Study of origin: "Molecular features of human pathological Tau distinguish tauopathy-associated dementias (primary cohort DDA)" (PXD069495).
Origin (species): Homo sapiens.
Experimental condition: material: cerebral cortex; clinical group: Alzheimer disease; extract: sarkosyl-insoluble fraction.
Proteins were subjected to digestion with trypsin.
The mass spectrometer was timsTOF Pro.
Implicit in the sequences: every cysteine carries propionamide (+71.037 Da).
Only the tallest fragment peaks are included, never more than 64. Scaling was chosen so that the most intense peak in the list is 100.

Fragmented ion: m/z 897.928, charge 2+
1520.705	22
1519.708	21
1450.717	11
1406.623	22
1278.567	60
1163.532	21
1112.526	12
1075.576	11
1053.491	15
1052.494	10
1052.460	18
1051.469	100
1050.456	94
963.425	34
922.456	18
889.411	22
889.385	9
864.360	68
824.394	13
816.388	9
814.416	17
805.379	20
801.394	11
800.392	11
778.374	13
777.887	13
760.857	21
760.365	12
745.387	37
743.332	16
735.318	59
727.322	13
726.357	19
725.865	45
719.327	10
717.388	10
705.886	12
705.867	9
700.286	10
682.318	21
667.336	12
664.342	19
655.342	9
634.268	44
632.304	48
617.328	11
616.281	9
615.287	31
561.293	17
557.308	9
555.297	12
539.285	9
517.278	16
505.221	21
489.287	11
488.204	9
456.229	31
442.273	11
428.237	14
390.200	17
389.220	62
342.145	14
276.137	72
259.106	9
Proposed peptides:
#1 FQIQDISVETEDNKE: 99%
Modifications: none; Formula: C76H119N19O31; Monoisotopic mass: 1793.8319 Da; Cleavages seen: 13 of 14; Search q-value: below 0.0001; Peptide ends: one end was not made by the enzyme
Assigned peaks: 1050.456 = y9, 276.137 = b2, 864.360 = y7, 389.220 = b3, 1278.567 = y11, 735.318 = y6, 632.304 = b5, 634.268 = y5, 745.387 = b6, 963.425 = y8, 615.287 = b5-NH3, 889.411 = prec-NH3²⁺, 1520.705 = b13 13C, 1406.623 = y12, 505.221 = y4, 1163.532 = y10, 1519.708 = b13, 814.416 = b7-H2O, 390.200 = y3, 517.278 = b4, 824.394 = b14²⁺, 760.365 = y13²⁺, 488.204 = y4-NH3, 259.106 = b2-NH3